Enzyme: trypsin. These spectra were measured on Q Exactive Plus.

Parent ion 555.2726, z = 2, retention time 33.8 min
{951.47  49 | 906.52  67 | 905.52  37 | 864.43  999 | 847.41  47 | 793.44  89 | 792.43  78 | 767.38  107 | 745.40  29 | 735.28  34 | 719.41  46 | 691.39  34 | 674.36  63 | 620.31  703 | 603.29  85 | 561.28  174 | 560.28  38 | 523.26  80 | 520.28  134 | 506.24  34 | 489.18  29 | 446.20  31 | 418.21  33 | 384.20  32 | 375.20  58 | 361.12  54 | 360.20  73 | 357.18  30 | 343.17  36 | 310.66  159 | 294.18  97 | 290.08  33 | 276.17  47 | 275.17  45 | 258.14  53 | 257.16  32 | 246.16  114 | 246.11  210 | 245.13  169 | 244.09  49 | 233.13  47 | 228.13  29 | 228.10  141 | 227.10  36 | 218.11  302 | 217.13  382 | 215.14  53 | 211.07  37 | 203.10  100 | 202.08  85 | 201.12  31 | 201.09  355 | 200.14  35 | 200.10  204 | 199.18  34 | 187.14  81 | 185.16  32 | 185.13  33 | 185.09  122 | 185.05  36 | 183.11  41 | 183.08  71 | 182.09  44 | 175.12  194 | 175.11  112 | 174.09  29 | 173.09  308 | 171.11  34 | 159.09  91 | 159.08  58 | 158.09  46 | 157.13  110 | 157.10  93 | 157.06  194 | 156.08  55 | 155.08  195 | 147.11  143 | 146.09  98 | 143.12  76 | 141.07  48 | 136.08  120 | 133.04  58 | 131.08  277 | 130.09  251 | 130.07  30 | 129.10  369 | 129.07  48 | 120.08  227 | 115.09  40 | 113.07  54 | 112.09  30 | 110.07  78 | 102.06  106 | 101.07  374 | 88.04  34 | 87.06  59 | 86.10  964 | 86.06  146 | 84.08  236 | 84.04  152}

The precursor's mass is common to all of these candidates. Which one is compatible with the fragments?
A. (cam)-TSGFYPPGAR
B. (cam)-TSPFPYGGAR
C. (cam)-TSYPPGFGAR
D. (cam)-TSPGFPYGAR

B, which is (cam)-TSPFPYGGAR.

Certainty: strong
Ion assignments: 112.09 R-17 immonium | 120.08 F immonium | 131.08 a1 | 136.08 Y immonium | 158.09 y1-17 | 159.08 b1 | 175.12 y1 | 218.11 a2 | 228.10 b2-18 | 246.11 b2 | 246.16 y2 | 310.66 y6^2 | 343.17 y4-17 | 360.20 y4 | 384.20 y7^2 | 446.20 internal PYGGA | 506.24 y5-17 | 523.26 y5 | 603.29 y6-17 | 620.31 y6 | 767.38 y7 | 847.41 y8-17 | 864.43 y8 | 951.47 y9